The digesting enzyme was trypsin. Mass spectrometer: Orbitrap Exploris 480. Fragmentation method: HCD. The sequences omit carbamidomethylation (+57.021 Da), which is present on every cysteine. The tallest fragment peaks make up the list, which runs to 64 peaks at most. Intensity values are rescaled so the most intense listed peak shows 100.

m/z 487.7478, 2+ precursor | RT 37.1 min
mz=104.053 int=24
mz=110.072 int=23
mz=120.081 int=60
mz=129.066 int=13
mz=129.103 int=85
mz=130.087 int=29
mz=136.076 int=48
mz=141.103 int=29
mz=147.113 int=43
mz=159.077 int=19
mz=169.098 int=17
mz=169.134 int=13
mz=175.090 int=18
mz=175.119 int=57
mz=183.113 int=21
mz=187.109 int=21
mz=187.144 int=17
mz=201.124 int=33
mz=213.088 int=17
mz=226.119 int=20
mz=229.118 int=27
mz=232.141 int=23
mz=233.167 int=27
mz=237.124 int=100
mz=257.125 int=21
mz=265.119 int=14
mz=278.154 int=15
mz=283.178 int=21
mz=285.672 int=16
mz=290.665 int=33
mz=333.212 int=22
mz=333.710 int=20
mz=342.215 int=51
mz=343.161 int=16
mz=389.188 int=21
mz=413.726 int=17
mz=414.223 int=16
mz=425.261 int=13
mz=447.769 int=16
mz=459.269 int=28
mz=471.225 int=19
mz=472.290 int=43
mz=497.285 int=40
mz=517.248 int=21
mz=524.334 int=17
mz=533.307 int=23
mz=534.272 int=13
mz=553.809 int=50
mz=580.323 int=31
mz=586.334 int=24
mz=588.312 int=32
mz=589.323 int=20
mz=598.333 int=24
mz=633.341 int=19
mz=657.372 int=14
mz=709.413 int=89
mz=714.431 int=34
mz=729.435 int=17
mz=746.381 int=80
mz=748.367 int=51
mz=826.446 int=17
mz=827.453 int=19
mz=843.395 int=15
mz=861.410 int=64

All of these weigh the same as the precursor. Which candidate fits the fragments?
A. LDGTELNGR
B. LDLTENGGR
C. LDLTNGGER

Best fit: A
Count of matched b and y ions: 7 for A, 5 for B and 4 for C.

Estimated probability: 0.99
Peak identities:
y1: 175.119
y2: 232.141
y4: 459.269
y5: 588.312
y7: 746.381
y8: 861.410
b2: 229.118
y8-H2O: 843.395
a2: 201.124